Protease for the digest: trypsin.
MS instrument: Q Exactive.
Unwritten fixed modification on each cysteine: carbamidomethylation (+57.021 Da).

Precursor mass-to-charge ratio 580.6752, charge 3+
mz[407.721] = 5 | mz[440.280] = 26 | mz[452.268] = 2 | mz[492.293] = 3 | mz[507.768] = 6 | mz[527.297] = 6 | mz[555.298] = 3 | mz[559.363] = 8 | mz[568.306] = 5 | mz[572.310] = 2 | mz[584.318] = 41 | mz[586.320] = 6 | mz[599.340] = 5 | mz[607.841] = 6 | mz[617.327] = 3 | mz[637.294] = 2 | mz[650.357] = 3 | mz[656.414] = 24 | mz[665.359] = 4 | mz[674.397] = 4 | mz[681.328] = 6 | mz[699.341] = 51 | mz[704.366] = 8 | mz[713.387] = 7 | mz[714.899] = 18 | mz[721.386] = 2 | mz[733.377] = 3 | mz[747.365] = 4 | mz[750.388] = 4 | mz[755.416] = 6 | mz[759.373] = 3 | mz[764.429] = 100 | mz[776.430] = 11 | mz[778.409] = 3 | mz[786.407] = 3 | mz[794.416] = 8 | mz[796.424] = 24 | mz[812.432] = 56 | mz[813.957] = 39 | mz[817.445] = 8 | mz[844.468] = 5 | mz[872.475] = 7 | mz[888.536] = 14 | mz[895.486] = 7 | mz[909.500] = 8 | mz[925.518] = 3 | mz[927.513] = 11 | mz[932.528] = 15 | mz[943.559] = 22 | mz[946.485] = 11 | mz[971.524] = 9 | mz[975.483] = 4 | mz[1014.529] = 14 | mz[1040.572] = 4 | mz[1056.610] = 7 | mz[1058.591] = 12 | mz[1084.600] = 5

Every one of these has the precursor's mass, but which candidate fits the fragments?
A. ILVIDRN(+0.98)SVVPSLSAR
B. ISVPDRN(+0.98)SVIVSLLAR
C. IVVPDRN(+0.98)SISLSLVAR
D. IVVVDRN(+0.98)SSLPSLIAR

Answer: D

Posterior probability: 0.99
Marked peaks:
y5: 559.363
y11-NH3^2: 599.340
y11^2: 607.841
y6: 656.414
y12^2: 665.359
y13^2: 714.899
y14-H2O^2: 755.416
y14^2: 764.429
y15^2: 813.957
y9: 943.559
b9: 971.524
y10-H2O: 1040.572
a10: 1056.610
y10: 1058.591
b10: 1084.600